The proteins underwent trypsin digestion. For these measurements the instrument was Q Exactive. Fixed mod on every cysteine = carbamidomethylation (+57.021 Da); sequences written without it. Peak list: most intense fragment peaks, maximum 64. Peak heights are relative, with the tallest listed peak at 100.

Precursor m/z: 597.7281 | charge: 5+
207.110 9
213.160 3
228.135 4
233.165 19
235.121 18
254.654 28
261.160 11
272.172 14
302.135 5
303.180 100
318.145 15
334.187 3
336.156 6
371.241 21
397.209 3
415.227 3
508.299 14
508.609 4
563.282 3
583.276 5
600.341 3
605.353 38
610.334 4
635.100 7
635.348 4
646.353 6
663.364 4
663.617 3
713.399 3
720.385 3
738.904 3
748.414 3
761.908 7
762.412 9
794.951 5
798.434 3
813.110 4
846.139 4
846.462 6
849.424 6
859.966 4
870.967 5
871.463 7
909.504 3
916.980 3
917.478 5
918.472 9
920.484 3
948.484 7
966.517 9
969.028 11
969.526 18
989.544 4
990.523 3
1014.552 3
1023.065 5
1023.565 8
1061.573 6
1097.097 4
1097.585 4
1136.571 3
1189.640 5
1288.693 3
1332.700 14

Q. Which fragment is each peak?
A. y2 +PR = 272.172, y3 +V = 371.241, y4 +H = 508.299, y4²⁺ = 254.654, y5 +P = 605.353, y5²⁺ = 303.180, y6 +D = 720.385, y7 +E = 849.424, y8 +V = 948.484, y9 +I = 1061.573, y10 +Q = 1189.640, y10³⁺ = 397.209, y11 +V = 1288.693, y13²⁺ +PH = 761.908, y15²⁺ +FA = 870.967, y17²⁺ +PV = 969.028, y17³⁺ = 646.353, y22³⁺ = 813.110, y23³⁺ +V = 846.139, b3 +TSF = 336.156, b9 = 920.484, b3-H2O = 318.145, internal-LV = 213.160, internal-VQ = 228.135, internal-FL-CO = 233.165, internal-PH = 235.121, internal-FL = 261.160, internal-VDS = 302.135, internal-PHV = 334.187, y13²⁺ M+1 = 762.412, y15²⁺ M+1 = 871.463, y17²⁺ M+1 = 969.526

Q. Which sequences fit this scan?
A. TSFLVDSLGKPVFAPHVQIVEDPHVPR
Estimated confidence: high, 85%
Runners-up: TSFLVDSLGKPVFAPHIQVVEDPHVPR - very low, 15%
More than one sequence is compatible with the scan.

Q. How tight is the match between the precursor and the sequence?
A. +4.1 ppm, based on a calculated m/z of 597.7257.

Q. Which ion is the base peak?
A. That's y5²⁺ at m/z 303.180, in other words the last 5 residues (PHVPR), charge 2+.